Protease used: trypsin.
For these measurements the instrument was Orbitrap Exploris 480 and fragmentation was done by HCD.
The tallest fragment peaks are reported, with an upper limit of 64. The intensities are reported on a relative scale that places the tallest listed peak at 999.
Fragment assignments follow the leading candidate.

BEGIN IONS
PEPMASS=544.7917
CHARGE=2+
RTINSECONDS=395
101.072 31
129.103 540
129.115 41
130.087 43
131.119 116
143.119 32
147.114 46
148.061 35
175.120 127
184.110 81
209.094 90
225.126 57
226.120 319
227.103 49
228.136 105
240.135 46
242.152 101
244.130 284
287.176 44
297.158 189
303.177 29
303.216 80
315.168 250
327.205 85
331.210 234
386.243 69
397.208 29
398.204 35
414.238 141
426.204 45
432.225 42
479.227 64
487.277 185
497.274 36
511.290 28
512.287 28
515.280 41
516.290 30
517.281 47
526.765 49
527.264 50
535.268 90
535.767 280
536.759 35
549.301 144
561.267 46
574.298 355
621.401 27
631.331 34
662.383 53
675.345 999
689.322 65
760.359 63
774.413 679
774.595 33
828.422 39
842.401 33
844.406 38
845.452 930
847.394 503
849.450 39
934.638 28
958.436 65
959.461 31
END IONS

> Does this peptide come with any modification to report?
The answer is no.

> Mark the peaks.
175.120 y1 +R
331.210 y3 +GV
574.298 y6 +GAD
675.345 y7 +T
774.413 y8 +V
845.452 y9 +A
487.277 y10++ +K
244.130 b2 +DK
315.168 b3 +A
414.238 b4 +V
515.280 b5 +T
828.422 y9-NH3
226.120 b2-H2O
227.103 b2-NH3
297.158 b3-H2O
397.208 b4-NH3
497.274 b5-H2O
287.176 a3
386.243 a4
129.115 imm(R)

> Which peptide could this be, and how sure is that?
DKAVTGADGVR
Confidence in the match: 0.99
Alternative assignments: none

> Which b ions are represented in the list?
b2, b3, b4 and b5.

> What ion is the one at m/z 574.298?
The ion y6 accounts for m/z 574.298: the last 6 residues (GADGVR), charge 1+.